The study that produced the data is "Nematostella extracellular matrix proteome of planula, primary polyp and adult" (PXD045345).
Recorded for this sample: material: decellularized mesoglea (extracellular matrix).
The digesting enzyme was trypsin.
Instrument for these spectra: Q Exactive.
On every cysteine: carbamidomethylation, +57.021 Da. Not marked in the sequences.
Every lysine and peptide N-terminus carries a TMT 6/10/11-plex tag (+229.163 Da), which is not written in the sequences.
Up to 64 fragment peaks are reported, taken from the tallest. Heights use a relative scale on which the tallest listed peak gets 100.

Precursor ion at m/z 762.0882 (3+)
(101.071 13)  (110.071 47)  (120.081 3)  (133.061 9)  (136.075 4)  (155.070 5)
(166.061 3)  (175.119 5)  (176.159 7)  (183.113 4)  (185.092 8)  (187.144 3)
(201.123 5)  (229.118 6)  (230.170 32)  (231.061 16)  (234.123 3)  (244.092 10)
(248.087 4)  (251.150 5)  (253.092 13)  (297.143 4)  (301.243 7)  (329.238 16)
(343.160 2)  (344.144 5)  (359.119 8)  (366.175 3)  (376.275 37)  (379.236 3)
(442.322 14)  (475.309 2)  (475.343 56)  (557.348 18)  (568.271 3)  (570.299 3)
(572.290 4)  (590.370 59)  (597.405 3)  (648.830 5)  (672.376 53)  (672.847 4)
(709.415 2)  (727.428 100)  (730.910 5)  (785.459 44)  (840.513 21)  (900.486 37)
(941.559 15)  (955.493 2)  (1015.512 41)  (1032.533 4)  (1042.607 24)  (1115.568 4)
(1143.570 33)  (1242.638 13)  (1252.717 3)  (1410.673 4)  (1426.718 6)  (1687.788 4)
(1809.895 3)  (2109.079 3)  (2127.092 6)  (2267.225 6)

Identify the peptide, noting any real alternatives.
VIDDIDDQVTTLHDVK (99%)

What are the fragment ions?
mz,ion
376.275,y1
475.343,y2
590.370,y3
727.428,y4
840.513,y5
941.559,y6
1042.607,y7
329.238,b1
442.322,b2
557.348,b3
672.376,b4
785.459,b5
900.486,b6
1015.512,b7
1143.570,b8
1242.638,b9
1809.895,b14
709.415,y4-H2O
1252.717,y9-NH3
1426.718,b11-H2O
301.243,a1
1115.568,a8
183.113,internal-VT-H2O
201.123,internal-VT
229.118,internal-ID
231.061,internal-DD
244.092,internal-DQ
251.150,internal-LH
253.092,internal-HD
343.160,internal-DQV
344.144,internal-IDD
359.119,internal-DDQ
366.175,internal-LHD
101.071,imm(Q)
110.071,imm(H)
230.170,tag ion